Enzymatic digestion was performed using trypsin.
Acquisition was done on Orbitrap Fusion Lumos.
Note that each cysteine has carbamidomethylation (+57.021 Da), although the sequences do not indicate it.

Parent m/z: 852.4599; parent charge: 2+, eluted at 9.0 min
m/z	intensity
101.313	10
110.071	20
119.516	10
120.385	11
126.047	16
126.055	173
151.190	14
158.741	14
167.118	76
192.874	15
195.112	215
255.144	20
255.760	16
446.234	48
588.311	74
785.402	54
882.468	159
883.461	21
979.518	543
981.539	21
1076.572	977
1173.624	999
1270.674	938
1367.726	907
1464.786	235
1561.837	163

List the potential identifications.
* AAPPPPPPPPPLESSPR [secure]

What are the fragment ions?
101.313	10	unknown
110.071	20	unknown
119.516	10	unknown
120.385	11	unknown
126.047	16	unknown
126.055	173	unknown
151.190	14	unknown
158.741	14	unknown
167.118	76	internal PP-CO
192.874	15	unknown
195.112	215	internal PP
255.144	20	y2-NH3+
255.760	16	unknown
446.234	48	y4+
588.311	74	unknown
785.402	54	unknown
882.468	159	y8+
883.461	21	unknown
979.518	543	y9+
981.539	21	unknown
1076.572	977	y10+
1173.624	999	y11+
1270.674	938	y12+
1367.726	907	y13+
1464.786	235	y14+
1561.837	163	y15+

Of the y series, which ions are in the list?
y4, y8, y9, y10, y11, y12, y13, y14 and y15.

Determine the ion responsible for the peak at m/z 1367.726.
The ion observed at m/z 1367.726 is y13+. It represents the last 13 residues (PPPPPPPLESSPR), charge 1+.